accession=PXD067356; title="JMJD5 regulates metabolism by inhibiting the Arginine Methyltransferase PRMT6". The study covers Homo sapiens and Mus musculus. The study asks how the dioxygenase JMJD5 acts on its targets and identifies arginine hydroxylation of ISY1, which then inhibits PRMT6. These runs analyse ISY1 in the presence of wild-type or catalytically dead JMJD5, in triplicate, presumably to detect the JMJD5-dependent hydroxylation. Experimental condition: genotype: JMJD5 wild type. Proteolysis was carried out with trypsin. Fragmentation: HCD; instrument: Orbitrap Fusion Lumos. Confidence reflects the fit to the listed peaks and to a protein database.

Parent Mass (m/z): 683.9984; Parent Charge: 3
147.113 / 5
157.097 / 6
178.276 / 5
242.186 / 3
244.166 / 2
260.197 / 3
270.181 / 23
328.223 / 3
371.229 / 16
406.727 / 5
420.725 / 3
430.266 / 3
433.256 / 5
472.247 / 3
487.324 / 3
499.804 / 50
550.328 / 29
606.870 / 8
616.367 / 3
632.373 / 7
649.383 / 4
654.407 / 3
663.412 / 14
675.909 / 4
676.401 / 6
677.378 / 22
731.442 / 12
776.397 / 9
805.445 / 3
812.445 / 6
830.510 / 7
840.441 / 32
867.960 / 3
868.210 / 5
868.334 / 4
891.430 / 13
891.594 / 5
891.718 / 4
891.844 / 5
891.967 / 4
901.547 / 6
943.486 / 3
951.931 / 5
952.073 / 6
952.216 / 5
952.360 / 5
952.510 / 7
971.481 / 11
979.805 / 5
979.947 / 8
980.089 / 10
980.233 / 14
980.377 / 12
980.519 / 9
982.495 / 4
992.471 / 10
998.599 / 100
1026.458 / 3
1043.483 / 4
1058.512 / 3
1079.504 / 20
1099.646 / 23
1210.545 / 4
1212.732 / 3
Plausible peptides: {"YRIPFYMSTDC(+57.02)ENLLK": "firm, 99%"}
Modifications: carbamidomethylation on C11 | Molecular formula: C92H140N22O27S2 | Calculated mass: 2048.9700 Da | Precursor mass error: +1.7 ppm | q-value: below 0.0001 | Measured neutral mass: 2048.973 Da
Fragment matches:
  147.113 y1
  242.186 y2-H2O
  244.166 y4++
  260.197 y2
  420.725 b6++
  433.256 b3
  487.324 y4
  616.367 y5
  649.383 a5
  677.378 b5
  776.397 y6
  812.445 a6
  840.441 b6
  891.430 y7
  943.486 a7
  971.481 b7
  992.471 y8
  1058.512 b8
  1079.504 y9
  1210.545 y10